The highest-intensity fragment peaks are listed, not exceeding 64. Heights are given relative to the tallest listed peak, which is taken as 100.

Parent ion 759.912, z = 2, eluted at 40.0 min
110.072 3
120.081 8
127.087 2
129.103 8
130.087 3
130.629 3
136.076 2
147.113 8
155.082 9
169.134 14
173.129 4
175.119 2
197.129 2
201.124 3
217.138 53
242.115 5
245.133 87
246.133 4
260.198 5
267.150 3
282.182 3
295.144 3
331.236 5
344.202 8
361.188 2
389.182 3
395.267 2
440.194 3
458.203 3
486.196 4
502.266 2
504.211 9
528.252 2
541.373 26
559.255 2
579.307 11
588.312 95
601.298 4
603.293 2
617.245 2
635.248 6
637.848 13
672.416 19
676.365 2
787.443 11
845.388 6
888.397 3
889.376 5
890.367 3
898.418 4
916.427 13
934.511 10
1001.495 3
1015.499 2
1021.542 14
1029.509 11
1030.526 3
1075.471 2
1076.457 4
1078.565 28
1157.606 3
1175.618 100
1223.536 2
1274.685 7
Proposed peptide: IMVPGSFDMPLAIK [99%]
Modifications: none
Share of listed intensity explained: 84%
Observed mass: 1517.809 Da
Order taken from the database: I1-M2, P10-L11
Labelled peaks:
120.081: F immonium
127.087: int PG-CO
129.103: y1-H2O
130.087: y1-NH3
147.113: y1
155.082: int PG
169.134: int VP-CO
197.129: int VP
217.138: a2
242.115: int PGS
245.133: b2
260.198: y2
282.182: int PLA
331.236: y3
344.202: b3
389.182: int PGSF
395.267: int PLAI
502.266: y9-H2O^2+
504.211: int PGSFD
541.373: y5
579.307: y11-H2O^2+
588.312: y11^2+
635.248: int PGSFDM
637.848: y12^2+
672.416: y6
787.443: y7
934.511: y8
1021.542: y9
1078.565: y10
1157.606: y11-H2O
1175.618: y11
1274.685: y12

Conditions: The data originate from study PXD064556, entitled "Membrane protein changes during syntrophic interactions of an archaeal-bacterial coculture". Species in the dataset: Nitratidesulfovibrio vulgaris str. Hildenborough and Methanococcus maripaludis S2. Recorded for this sample: material: whole cells; medium: CCMA medium, anaerobic, 37 °C; time: stationary phase. For digestion, trypsin was used. The mass spectrometer used was Orbitrap Exploris 480, with HCD as the fragmentation method.